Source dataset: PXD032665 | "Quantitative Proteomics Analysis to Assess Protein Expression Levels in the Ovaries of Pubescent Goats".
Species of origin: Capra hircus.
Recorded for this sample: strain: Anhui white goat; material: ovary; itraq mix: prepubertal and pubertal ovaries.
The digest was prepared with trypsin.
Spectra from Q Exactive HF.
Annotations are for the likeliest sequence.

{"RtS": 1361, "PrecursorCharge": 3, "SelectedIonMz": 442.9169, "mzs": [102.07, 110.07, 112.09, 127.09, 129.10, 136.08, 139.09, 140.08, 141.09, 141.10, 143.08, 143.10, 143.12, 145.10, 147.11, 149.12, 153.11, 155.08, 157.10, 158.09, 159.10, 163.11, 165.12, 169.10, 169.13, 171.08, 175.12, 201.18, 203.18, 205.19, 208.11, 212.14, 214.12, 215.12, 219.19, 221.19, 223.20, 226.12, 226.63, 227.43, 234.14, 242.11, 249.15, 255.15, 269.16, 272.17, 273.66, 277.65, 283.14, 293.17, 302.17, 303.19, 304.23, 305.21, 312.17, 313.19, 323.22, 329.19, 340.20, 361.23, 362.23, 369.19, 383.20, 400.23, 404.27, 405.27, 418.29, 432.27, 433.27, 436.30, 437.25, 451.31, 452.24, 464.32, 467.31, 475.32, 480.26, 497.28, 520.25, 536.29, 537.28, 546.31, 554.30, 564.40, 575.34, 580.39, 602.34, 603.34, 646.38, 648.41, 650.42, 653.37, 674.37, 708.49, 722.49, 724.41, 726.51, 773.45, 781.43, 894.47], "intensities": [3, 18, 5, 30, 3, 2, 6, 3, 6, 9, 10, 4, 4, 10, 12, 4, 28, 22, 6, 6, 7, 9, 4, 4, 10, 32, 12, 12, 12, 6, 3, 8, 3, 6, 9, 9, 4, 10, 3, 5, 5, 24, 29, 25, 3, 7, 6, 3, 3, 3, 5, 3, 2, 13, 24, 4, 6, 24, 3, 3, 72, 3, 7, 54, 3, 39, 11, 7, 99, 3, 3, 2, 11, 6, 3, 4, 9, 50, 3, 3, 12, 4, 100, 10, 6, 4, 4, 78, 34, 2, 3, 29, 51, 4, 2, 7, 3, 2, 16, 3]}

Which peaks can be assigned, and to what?
175.12 -> y1, 272.17 -> y2, 329.19 -> y3, 400.23 -> y4, 497.28 -> y5, 249.15 -> y5^2+, 554.30 -> y6, 277.65 -> y6^2+, 894.47 -> y10, 362.23 -> b1, 433.27 -> b2, 773.45 -> b6, 158.09 -> y1-NH3, 255.15 -> y2-NH3, 312.17 -> y3-NH3, 383.20 -> y4-NH3, 480.26 -> y5-NH3, 537.28 -> y6-NH3, 405.27 -> a2, 437.25 -> prec-NH3^3+, 127.09 -> int(PG-CO), 129.10 -> int(VG-CO), 141.10 -> int(PA-CO), 155.08 -> int(PG), 157.10 -> int(VG), 169.10 -> int(PA), 226.12 -> int(GPA), 242.11 -> int(GSP), 283.14 -> int(GPAG), 112.09 -> R-NH3 immonium

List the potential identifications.
(itraq8)-GAVGSPGPAGPR
Posterior probability: 99%

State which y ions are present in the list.
y1, y2, y3, y4, y5, y6 and y10.

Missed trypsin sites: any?
No, none.